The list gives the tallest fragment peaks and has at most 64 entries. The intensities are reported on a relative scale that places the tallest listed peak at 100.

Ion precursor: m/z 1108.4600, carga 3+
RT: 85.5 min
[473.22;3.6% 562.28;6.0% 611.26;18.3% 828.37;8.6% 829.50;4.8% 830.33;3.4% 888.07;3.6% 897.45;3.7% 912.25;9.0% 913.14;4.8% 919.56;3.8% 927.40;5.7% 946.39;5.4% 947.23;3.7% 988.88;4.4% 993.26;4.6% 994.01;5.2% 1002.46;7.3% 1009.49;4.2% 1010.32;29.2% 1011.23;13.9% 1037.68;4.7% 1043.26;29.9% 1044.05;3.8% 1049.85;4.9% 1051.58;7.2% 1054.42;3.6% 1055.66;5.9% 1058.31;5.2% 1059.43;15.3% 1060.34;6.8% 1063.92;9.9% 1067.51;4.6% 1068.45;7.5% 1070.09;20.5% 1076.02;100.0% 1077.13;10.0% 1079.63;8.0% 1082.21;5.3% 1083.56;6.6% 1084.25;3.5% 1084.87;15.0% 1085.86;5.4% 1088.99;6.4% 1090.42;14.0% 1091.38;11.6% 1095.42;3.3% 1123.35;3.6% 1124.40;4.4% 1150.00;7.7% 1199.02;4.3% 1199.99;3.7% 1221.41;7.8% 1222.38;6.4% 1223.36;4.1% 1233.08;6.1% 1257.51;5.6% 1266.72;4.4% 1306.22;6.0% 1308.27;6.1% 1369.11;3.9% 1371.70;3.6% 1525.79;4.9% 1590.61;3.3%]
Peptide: ATTPQLTDVS(+79.97)EDLDQQS(+79.97)LPS(+79.97)EPEEALNR, 80%; or anything else, 20%
Observed mass: 3322.358 Da
Labelled peaks:
473.22  y4
562.28  y10-H3PO4++
611.26  y10++
828.37  y7 or b8
888.07  y15-H3PO4++
912.25  b16++
927.40  b9
946.39  b17-H3PO4++
1076.02  precursor-H3PO4+++
1123.35  y10-H3PO4
1124.40  y9
1150.00  y19-H3PO4++
1199.02  y19++
1221.41  y10
1222.38  y10 isotope
1306.22  y21++
1525.79  y25++

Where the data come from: Organism: Mus musculus. Sample conditions: material: hippocampus; time: 9 months of age; extract: TiO2-enriched phosphopeptides. Cleaved with trypsin. Fragment spectra were generated by CID and measured on LTQ Orbitrap Elite. Expect fragment mass errors of up to 0.5 m/z.